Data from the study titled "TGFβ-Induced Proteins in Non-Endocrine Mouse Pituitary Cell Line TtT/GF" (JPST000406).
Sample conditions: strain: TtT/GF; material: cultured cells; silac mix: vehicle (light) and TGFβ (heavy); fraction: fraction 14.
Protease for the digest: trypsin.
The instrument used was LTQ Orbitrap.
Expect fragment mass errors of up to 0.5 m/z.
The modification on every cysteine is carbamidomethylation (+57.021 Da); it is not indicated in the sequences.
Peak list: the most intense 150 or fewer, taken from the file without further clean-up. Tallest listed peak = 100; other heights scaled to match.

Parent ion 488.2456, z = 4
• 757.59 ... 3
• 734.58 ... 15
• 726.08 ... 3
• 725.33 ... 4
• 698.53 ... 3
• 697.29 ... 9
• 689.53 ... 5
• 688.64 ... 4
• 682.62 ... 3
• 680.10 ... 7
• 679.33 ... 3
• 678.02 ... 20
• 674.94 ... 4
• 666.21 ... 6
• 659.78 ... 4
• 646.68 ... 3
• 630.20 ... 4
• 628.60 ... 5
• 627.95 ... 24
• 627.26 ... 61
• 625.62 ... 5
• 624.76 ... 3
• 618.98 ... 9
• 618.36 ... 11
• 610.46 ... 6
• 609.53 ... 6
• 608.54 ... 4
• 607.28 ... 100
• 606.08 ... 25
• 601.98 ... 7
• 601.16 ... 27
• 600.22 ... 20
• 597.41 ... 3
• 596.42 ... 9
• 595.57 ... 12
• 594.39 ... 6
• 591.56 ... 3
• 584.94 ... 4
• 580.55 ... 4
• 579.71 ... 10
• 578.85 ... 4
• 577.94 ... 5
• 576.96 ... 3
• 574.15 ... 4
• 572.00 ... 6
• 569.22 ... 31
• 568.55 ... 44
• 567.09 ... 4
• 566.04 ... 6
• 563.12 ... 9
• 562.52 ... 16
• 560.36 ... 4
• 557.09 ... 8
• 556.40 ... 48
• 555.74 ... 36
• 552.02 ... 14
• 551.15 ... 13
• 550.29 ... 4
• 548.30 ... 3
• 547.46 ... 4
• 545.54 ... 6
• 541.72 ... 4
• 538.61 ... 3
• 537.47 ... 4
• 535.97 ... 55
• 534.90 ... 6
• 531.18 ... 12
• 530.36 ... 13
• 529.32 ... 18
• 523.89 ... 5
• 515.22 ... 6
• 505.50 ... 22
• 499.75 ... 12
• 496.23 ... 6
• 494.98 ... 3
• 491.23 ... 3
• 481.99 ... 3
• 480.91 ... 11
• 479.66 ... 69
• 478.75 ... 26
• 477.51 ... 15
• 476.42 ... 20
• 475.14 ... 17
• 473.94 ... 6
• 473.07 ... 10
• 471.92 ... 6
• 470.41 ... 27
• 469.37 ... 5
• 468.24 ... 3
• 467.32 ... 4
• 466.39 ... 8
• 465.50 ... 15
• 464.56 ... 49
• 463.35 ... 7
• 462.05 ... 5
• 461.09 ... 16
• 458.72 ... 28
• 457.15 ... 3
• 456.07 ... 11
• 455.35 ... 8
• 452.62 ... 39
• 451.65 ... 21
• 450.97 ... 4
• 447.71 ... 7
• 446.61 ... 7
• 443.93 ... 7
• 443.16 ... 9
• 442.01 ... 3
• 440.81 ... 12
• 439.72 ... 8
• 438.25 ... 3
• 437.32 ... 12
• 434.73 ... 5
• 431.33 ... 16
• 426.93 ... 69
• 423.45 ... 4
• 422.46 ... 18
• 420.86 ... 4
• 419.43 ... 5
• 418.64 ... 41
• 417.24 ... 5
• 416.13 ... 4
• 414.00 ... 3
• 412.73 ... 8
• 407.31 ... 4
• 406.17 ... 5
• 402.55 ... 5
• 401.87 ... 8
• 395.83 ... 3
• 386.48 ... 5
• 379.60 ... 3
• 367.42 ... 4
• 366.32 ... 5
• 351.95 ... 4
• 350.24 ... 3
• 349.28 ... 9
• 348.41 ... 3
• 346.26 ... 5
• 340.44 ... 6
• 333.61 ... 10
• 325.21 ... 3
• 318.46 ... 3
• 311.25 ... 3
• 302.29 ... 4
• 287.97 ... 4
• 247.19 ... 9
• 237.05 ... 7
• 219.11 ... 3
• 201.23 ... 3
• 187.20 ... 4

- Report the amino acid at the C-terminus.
  The residue is lysine (K).

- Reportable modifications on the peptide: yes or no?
  Yes: a heavy SILAC label on K18.

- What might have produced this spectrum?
  MDVHITPGTHASEHAVNK(+6.02)
Assignment confidence: 99%

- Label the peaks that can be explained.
  y17³⁺ at 607.28, y12²⁺ at 627.26, y15³⁺ at 535.97, y5-H2O at 556.40, y12³⁺ at 418.64, y13³⁺ at 452.62, y13²⁺ at 678.02, y14²⁺ at 734.58, y4 at 437.32, y9²⁺ at 499.75, b2 at 247.19, b6 at 697.29, b6²⁺ or y3-NH3 at 349.28, y3 at 366.32, y4 M+1 at 438.25

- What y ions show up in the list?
  y3, y4, y9, y12, y13, y14, y15 and y17.